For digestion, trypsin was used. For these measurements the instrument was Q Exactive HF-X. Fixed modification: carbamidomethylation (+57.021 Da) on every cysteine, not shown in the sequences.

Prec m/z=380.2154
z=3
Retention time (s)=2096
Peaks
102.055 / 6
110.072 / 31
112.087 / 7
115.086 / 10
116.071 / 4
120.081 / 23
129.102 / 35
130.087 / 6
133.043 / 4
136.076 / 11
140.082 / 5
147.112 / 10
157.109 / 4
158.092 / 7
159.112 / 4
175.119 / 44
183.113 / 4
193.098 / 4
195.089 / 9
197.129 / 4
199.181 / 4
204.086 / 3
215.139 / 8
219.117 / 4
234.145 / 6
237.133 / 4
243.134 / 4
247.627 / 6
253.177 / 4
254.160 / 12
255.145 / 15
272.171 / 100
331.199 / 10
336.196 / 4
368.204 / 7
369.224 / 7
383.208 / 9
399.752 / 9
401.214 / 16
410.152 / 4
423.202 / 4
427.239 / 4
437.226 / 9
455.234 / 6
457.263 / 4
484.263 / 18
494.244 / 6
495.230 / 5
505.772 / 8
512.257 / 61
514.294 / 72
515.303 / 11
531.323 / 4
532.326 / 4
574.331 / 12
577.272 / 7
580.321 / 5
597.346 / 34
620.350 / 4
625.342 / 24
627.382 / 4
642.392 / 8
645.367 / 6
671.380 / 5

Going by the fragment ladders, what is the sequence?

Precursor m/z 380.2154 at 3+ works out to 1137.624 Da neutral mass.

From the C-terminus, the y series, with water plus one proton (19.018) as its origin:
y1 175.119: +156.101 = R
y2 272.171: +97.052 = P
y3 401.214: +129.043 = E
y4 514.294: +113.080 = L/I
y5 627.382: +113.088 = L/I
MH+ minus the last y ion: 511.25 = an unassigned stretch

Take a proton (1.007) as the start and read the b series from the N-terminus:
b2 254.160: +253.153 = a gap, perhaps P + R
b3 368.204: +114.044 = N
b4 455.234: +87.030 = S
b5 512.257: +57.023 = G
b6 625.342: +113.085 = L/I

These steps get as far as [253.153]NSGLLEPR, leaving the gaps open. Mass does not tell L from I, so L stands for either.

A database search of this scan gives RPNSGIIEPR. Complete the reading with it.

The gap of 253.153 is RP, calculated 253.154.
Whole peptide: calculated 1137.625 Da, measured 1137.624.

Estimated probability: 0.99
Assignments: imm(E) 102.055, imm(R-NH3) 112.087, y1-H2O 157.109, y1-NH3 158.092, y1 175.119, internal IE-CO 215.139, b4-H2O²⁺ 219.117, b2-NH3 237.133, internal IE 243.134, b5-H2O²⁺ 247.627, b2 254.160, y2-NH3 255.145, y2 272.171, b3 368.204, y3-H2O 383.208, y3 401.214, a4 427.239, b4-H2O 437.226, b4 455.234, a5 484.263, b5-H2O 494.244, b5-NH3 495.230, b5 512.257, y4 514.294, a6 597.346, b6 625.342, y5 627.382